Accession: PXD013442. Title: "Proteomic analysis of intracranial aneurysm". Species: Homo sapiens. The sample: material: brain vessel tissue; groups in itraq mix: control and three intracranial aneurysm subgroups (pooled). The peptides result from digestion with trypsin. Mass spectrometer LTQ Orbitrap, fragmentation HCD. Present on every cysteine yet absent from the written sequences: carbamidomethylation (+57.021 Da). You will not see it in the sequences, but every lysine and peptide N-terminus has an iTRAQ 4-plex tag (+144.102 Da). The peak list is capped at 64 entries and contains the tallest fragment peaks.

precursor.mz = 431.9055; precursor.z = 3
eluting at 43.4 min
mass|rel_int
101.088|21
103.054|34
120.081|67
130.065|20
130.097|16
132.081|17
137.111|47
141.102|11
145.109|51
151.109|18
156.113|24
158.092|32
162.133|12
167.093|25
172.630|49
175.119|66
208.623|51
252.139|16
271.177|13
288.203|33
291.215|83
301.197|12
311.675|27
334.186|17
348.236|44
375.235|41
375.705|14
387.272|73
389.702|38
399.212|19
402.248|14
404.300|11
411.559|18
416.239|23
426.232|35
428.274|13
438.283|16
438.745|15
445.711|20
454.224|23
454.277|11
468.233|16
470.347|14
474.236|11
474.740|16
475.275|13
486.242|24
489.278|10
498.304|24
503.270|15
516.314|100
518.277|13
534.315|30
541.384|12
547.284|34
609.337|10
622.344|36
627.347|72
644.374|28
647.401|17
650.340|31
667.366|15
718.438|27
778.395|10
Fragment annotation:
  120.081 imm(F)
  145.109 intact tag
  151.109 b1++
  158.092 y1-NH3
  175.119 y1
  208.623 b2++
  252.139 b3++
  271.177 y2-NH3
  288.203 y2
  387.272 y3
  389.702 b5++
  399.212 b2-NH3
  416.239 b2
  426.232 p-NH3+++
  445.711 b6-NH3++
  454.224 b6++
  475.275 a3
  486.242 b3-NH3
  498.304 y4-H2O
  503.270 b3
  516.314 y4
  622.344 a4
  627.347 y5-NH3
  644.374 y5
  650.340 b4
  778.395 b5
Proposed sequence: RDSFQEVLR (prob. 0.99)
PTMs: only the fixed ones
Chemical formula: C53[13C]3H92N17[15N]O17
Mass error: -0.9 ppm
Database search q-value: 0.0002
Organism: Homo sapiens
Measured neutral mass: 1292.695 Da